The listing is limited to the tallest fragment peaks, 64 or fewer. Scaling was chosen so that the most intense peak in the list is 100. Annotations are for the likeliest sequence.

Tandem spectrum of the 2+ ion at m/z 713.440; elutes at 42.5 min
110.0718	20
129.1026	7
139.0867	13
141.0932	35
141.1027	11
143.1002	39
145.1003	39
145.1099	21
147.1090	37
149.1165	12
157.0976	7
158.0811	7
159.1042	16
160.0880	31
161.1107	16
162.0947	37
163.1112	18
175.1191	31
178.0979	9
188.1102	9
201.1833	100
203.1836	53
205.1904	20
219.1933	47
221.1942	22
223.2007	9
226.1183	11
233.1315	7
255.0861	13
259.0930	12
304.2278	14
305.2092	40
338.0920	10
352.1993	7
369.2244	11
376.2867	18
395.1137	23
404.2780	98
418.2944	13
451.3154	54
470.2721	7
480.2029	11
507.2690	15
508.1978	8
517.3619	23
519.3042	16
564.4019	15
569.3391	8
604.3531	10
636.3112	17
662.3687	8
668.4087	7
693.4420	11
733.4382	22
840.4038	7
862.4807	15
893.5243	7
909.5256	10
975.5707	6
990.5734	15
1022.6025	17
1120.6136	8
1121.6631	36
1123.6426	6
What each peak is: 451.3154 is y1 +K(+304.21) | 564.4019 is y2 +L | 693.4420 is y3 +E | 909.5256 is y5 +TD | 1022.6025 is y6 +L | 404.2780 is b1 +(+304.21)-V | 517.3619 is b2 +L | 733.4382 is b4 +TD | 862.4807 is b5 +E | 975.5707 is b6 +L | 376.2867 is a1 | 305.2092 is intact tag
Shortlist: {"(+304.21)-VLTDELK(+304.21)": 0.95}
Modifications: an iTRAQ 8-plex tag on the N-terminus and an iTRAQ 8-plex tag on K7 | Elemental formula: C50[13C]14H112N14[15N]2O19 | Matched intensity: 25% | Backbone bonds with an ion: 5 of 6 | Protein's organism: Homo sapiens | Order not shown by the fragments: T3-D4

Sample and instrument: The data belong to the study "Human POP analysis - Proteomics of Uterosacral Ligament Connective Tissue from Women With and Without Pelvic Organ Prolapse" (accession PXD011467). Source organism: Homo sapiens. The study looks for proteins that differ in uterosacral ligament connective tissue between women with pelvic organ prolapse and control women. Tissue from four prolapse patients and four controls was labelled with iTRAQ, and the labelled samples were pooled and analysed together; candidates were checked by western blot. Conditions of this sample: material: uterosacral ligament connective tissue. Proteins were subjected to digestion with trypsin. Which instrument? Q Exactive.